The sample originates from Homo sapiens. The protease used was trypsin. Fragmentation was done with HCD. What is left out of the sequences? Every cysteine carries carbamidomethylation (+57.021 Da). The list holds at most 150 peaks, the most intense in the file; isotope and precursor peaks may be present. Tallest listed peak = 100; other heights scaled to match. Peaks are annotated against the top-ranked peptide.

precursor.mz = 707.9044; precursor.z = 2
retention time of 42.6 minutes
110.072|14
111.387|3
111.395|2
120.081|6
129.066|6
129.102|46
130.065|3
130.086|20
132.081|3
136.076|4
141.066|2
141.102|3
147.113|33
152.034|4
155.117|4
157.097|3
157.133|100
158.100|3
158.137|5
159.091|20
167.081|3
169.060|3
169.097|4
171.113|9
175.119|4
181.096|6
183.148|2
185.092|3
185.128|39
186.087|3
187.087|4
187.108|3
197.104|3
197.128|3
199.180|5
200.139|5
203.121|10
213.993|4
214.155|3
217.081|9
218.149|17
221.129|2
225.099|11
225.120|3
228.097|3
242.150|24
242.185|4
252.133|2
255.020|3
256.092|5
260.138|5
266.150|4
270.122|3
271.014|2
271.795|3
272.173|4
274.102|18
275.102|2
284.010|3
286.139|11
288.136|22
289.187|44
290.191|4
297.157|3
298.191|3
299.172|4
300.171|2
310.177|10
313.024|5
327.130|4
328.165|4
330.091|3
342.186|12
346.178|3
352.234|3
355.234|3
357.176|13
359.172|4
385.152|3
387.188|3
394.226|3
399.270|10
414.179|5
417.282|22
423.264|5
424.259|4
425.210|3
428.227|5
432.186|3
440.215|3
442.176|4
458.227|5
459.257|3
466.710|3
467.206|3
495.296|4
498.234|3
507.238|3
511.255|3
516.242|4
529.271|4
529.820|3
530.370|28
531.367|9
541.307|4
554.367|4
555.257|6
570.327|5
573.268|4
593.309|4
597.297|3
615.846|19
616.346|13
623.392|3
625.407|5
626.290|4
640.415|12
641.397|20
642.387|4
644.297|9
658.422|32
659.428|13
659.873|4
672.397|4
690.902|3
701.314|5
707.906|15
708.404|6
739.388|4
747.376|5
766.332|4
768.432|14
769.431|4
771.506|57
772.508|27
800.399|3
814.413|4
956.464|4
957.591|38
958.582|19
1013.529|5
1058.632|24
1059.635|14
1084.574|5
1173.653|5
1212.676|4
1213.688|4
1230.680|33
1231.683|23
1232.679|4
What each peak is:
  147.113 y1
  218.149 y2
  289.187 y3
  417.282 y4
  530.370 y5
  658.422 y6
  771.506 y7
  957.591 y8
  1058.632 y9
  529.820 y9²⁺
  1173.653 y10
  1230.680 y11
  615.846 y11²⁺
  185.128 b2
  242.150 b3
  357.176 b4
  458.227 b5
  644.297 b6
  129.102 y1-H2O
  130.086 y1-NH3
  200.139 y2-H2O
  399.270 y4-H2O
  641.397 y6-NH3
  1212.676 y11-H2O
  440.215 b5-H2O
  626.290 b6-H2O
  157.133 a2
  214.155 a3
  707.906 precursor²⁺
  171.113 LG internal
  217.081 DT internal
  242.185 IK internal
  256.092 GDT-H2O internal
  260.138 TW-CO internal
  270.122 TW-H2O internal
  272.173 WL-CO internal
  274.102 GDT internal
  286.139 LGD internal
  288.136 TW internal
  300.171 WL internal
  355.234 LQI internal
  387.188 LGDT internal
  428.227 WLQ internal
  516.242 DTWL internal
  159.091 imm. W
  158.137 a2 iso1
  290.191 y3 iso1
  616.346 y11²⁺ iso1
  659.428 y6 iso1
  708.404 precursor²⁺ iso1
  772.508 y7 iso1
  1059.635 y9 iso1
  1213.688 y11-H2O iso1
  1231.683 y11 iso1
  1232.679 y11 iso2
Assignment: ALGDTWLQIKAAK, 99%
Elemental formula: C65H107N17O18
Bonds covered: 11 of 12
From protein: Transcription cofactor vestigial-like protein 4 (VGLL4, Q14135)
Position in protein: 244-256
Measured neutral mass: 1413.794 Da